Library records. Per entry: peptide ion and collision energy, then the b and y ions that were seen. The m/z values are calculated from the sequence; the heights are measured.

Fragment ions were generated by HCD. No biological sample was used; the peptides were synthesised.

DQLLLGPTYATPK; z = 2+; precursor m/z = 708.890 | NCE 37
147.113	4	y1
244.093	100	b2
244.166	15	y2
345.213	9	y3
357.177	45	b3
416.250	3	y4
470.261	5	b4
579.314	3	y5
777.414	7	y7
834.436	20	y8
947.520	12	y9
1060.604	5	y10
1173.688	2	y11

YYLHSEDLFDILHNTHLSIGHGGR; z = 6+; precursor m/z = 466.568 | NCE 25
213.614	7	y4²⁺
242.125	2	y5²⁺
266.152	2	y8³⁺
289.162	11	y3
298.667	2	y6²⁺
327.134	6	b2
342.183	11	y7²⁺
383.535	2	y11³⁺
398.725	15	y8²⁺
426.221	6	y4
429.222	61	y12³⁺
454.693	2	b7²⁺
466.916	100	y13³⁺
467.254	31	y9²⁺
483.242	22	y5
504.611	28	y14³⁺
511.235	2	b8²⁺
517.778	5	y10²⁺
542.953	99	y15³⁺
574.800	20	y11²⁺
591.976	51	y16³⁺
596.326	6	y6
629.671	5	y17³⁺
642.283	10	b10²⁺
643.329	17	y12²⁺
668.013	9	y18³⁺
683.358	18	y7
699.871	11	y13²⁺
756.413	1	y14²⁺
796.442	7	y8
813.927	2	y15²⁺
908.378	6	b7
1021.463	8	b8
1283.558	5	b10

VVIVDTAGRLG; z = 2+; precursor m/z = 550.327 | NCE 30
189.123	1	y2
199.144	96	b2
312.228	41	b3
345.224	1	y3
402.246	15	y4
411.297	4	b4
451.259	4	y9²⁺
456.269	2	b9²⁺
473.283	14	y5
500.793	1	y10²⁺
526.324	2	b5
574.331	38	y6
689.358	100	y7
788.426	87	y8
901.510	82	y9
911.531	3	b9
1000.579	5	y10

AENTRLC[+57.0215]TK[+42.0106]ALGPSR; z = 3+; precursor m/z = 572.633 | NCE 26
180.106	2	y3²⁺
201.087	15	b2
265.158	1	y5²⁺
359.204	11	y3
385.730	2	y7²⁺
416.225	62	y4
423.200	2	b7²⁺
436.253	1	y8²⁺
473.724	1	b8²⁺
516.269	2	y9²⁺
529.309	40	y5
558.777	21	b9²⁺
572.811	16	y10²⁺
594.296	20	b10²⁺
600.346	38	y6
650.861	7	y11²⁺
685.363	5	b6
701.385	14	y12²⁺
758.407	100	y13²⁺
770.452	7	y7
822.928	7	y14²⁺
845.393	5	b7
871.500	5	y8
946.441	6	b8
1116.547	2	b9
1187.584	8	b10

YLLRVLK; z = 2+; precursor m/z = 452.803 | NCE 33
147.113	41	y1
260.197	13	y2
277.155	14	b2
371.271	13	y6²⁺
515.366	12	y4
546.340	17	b4
628.450	100	y5
645.408	19	b5
741.535	53	y6
758.492	38	b6

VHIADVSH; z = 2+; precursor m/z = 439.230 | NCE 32
156.077	93	y1
237.135	100	b2
243.109	53	y2
342.177	15	y3
350.219	18	b3
389.696	40	y7²⁺
457.204	6	y4
528.241	38	y5
536.283	11	b5
641.325	33	y6

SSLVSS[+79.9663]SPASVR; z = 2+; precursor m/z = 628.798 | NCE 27
175.071	14	b2
175.119	19	y1
274.187	6	y2
288.155	100	b3
361.219	8	y3
387.224	38	b4
432.257	9	y4
474.256	10	b5
485.224	28	y9²⁺
529.309	47	y5
541.766	28	y10²⁺
616.341	32	y6
783.340	30	y7
870.372	85	y8
969.440	63	y9
1082.524	8	y10

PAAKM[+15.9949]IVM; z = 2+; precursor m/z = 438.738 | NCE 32
150.058	100	y1
169.097	71	b2
240.134	38	b3
249.127	50	y2
258.136	18	b5²⁺
314.678	59	b6²⁺
364.212	21	b7²⁺
368.229	66	b4
509.246	6	y4
515.265	42	b5
628.349	82	b6
637.341	8	y5
708.378	19	y6
727.417	20	b7
779.415	26	y7

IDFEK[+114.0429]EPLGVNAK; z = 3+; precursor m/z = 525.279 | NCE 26
147.113	3	y1
218.150	4	y2
229.118	51	b2
332.193	13	y3
349.713	100	y7²⁺
374.187	4	b5²⁺
376.187	7	b3
431.261	6	y4
438.709	11	b6²⁺
487.235	9	b7²⁺
488.283	81	y5
505.229	10	b4
535.304	22	y9²⁺
543.777	3	b8²⁺
599.825	10	y10²⁺
601.367	23	y6
673.359	60	y11²⁺
698.420	78	y7
730.873	36	y12²⁺
747.367	5	b5
827.462	10	y8
876.410	18	b6
973.463	2	b7
1069.600	3	y9

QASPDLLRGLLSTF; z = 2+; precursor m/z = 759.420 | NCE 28
166.086	100	y1
200.103	64	b2
267.134	46	y2
287.135	32	b3
354.166	18	y3
469.756	6	b9²⁺
526.298	6	b10²⁺
582.840	8	b11²⁺
616.356	22	y11²⁺
637.356	6	y6
659.872	8	y12²⁺
676.880	32	b13²⁺
793.457	18	y7
906.541	18	y8
1019.625	12	y9
1051.589	12	b10
1134.652	8	y10
1164.674	24	b11
1231.704	68	y11
1251.706	12	b12
1318.737	38	y12

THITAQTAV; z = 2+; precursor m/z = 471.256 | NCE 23
118.086	46	y1
189.123	52	y2
239.114	13	b2
290.171	15	y3
326.674	21	b6²⁺
352.198	13	b3
377.198	73	b7²⁺
412.717	21	b8²⁺
453.246	10	b4
524.283	17	b5
652.341	73	b6
753.389	100	b7
824.426	60	b8